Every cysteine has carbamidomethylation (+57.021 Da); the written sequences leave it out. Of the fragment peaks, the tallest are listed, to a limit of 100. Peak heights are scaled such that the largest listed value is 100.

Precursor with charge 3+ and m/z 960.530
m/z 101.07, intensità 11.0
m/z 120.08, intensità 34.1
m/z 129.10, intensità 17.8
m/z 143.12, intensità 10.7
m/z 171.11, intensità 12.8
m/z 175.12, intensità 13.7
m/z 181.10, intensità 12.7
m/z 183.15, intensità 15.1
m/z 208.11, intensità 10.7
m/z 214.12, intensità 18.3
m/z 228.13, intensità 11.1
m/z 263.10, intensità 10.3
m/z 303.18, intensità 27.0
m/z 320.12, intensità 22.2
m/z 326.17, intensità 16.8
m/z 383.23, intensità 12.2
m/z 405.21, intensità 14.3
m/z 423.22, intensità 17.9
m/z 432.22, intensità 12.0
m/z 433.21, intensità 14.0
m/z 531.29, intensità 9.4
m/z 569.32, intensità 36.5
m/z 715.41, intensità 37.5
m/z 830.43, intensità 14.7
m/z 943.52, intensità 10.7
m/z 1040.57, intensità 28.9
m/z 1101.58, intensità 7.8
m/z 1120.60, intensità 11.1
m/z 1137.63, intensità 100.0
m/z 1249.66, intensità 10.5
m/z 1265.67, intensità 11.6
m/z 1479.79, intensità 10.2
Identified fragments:
  101.07 immonium Q
  120.08 immonium F
  143.12 int GI-CO
  171.11 int GI
  175.12 y1
  214.12 int VGG
  228.13 int VQ
  263.10 b2
  303.18 y2
  320.12 b3
  326.17 int PLD
  383.23 int PTLA
  405.21 a4
  423.22 int PPLD
  432.22 y3
  433.21 b4
  531.29 y4
  569.32 y10++
  715.41 y6
  830.43 y7
  943.52 y8
  1040.57 y9
  1120.60 y10-NH3
  1137.63 y10
  1265.67 y11
Hits:
- FDGILGLGFPTLAVGGVQPPLDALVEQR: 0.90
PTMs: none; Chemical formula: C133H211N33O38; Monoisotopic mass: 2878.5593 Da; Matched intensity: 86%; Backbone bonds with an ion: 13 of 27; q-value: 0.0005; Precursor neutral mass: 2878.568 Da

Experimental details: This one is from Rattus norvegicus. Sample conditions: method: nanoLC-MS/MS, data-dependent acquisition, label-free. The proteins had been digested by trypsin.